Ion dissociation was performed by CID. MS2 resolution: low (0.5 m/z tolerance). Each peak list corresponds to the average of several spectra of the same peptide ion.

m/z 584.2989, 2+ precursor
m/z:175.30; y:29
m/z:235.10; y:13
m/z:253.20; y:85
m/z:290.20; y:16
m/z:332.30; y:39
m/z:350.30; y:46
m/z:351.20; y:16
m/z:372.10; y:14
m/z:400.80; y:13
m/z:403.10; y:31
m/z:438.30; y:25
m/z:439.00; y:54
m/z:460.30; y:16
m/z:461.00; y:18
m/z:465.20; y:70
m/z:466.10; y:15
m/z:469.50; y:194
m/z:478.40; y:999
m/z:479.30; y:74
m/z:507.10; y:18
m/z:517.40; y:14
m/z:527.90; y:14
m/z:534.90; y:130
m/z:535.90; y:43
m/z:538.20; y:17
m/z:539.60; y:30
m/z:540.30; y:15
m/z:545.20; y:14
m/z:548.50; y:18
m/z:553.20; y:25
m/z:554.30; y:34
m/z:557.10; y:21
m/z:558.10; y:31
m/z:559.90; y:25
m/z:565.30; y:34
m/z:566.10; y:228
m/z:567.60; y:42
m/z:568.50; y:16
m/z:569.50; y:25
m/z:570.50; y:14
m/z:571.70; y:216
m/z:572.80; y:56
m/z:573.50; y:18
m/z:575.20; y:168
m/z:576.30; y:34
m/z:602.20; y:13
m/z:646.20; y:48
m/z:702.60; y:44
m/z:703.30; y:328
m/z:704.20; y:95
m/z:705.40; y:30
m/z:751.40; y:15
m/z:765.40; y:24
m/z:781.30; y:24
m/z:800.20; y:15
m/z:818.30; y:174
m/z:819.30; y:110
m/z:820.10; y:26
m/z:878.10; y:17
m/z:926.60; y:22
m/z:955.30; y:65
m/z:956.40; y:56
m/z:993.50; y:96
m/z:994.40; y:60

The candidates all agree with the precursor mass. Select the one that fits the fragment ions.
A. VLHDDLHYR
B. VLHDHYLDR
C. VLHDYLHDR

VLHDHYLDR (B).

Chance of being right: 99%
Annotation: 332.30 b3-H2O+; 350.30 b3+; 351.20 b3+ M+1; 403.10 y3+; 465.20 b4+; 466.10 b4+ M+1; 478.40 y7++; 534.90 y8++; 566.10 y4+; 575.20 precursor-H2O++; 703.30 y5+; 704.20 y5+ M+1; 765.40 b6+; 818.30 y6+; 819.30 y6+ M+1; 955.30 y7+; 993.50 b8+; 994.40 b8+ M+1